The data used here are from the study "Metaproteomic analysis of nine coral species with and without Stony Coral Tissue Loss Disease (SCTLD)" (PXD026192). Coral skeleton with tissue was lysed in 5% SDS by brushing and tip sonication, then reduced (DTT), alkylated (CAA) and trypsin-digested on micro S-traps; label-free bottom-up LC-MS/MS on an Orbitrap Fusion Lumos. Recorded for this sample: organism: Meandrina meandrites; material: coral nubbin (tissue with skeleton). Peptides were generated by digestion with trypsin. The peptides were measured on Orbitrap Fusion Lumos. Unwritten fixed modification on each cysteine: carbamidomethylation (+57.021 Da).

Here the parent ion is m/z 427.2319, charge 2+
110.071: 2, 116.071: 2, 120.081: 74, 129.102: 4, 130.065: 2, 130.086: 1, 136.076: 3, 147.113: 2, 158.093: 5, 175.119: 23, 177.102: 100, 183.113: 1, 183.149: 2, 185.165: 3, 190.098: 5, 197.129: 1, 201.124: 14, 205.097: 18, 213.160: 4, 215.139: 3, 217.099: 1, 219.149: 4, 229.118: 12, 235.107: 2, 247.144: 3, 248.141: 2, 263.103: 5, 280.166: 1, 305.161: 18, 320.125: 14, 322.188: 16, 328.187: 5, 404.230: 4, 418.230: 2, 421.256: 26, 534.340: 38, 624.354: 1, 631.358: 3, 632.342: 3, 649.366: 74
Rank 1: GFDLVFR
Confidence: confident, 99%
Chemical formula: C41H60N10O10
Backbone bonds with an ion: 5 of 6
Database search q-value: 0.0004
Neutral mass: 852.449 Da
Order not shown by the fragments: G1-F2
Annotated peaks:
177.102,a2
120.081,imm(F)
649.366,y5
534.340,y4
421.256,y3
175.119,y1
305.161,y2-NH3
205.097,b2
322.188,y2
201.124,internal-DL-CO
320.125,b3
229.118,internal-DL
263.103,internal-FD
328.187,internal-DLV
158.093,y1-NH3
219.149,internal-VF-CO
404.230,y3-NH3
213.160,internal-LV
185.165,internal-LV-CO
632.342,y5-NH3
631.358,y5-H2O
247.144,internal-VF
235.107,internal-FD-CO
418.230,parent-H2O(2+)